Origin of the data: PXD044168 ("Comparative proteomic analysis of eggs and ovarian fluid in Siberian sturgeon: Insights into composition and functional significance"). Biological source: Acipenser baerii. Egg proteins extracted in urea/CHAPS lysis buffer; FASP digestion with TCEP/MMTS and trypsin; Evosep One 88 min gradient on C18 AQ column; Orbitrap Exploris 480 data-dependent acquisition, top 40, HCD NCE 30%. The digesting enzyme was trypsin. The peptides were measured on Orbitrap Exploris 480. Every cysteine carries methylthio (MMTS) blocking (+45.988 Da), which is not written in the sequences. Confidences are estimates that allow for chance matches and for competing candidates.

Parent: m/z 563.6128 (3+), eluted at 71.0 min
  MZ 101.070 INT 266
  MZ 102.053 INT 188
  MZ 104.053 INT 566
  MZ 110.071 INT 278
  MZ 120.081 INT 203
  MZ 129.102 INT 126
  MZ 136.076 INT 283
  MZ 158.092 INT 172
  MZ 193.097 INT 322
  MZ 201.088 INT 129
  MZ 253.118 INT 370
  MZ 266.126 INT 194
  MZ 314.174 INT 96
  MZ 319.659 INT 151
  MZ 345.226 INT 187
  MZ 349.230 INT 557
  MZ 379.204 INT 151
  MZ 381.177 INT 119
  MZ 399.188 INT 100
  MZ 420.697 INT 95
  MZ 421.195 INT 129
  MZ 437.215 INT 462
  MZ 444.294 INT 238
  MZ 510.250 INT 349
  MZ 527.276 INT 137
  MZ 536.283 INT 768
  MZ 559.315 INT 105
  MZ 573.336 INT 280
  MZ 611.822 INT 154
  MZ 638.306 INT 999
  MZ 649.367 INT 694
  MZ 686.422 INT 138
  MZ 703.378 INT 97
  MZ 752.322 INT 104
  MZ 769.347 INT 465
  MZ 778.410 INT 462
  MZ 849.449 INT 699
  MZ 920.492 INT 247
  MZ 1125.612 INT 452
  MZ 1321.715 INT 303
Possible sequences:
1. HQIMQMAAELVFDR [0.99]
PTMs: none
Molecular formula: C73H117N21O21S2
Calculated monoisotopic mass: 1687.8174 Da
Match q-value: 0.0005
Source protein: Vitellogenin (EOD39_13742, A0A662YPA3)
Protein positions: 368-381
Observed mass: 1687.817 Da
Termini: one end was not made by the enzyme
Residues the ladder does not order: H1-Q2, F12-R14
Fragment assignments:
mz,ion
437.22,y3
536.28,y4
649.37,y5
778.41,y6
849.45,y7
920.49,y8
266.13,b2
379.20,b3
510.25,b4
638.31,b5
319.66,b5²⁺
769.35,b6
420.70,b7²⁺
158.09,y1-NH3
752.32,b6-NH3
201.09,internal-AE
314.17,internal-AEL
101.07,Q immonium
104.05,M immonium
110.07,H immonium
120.08,F immonium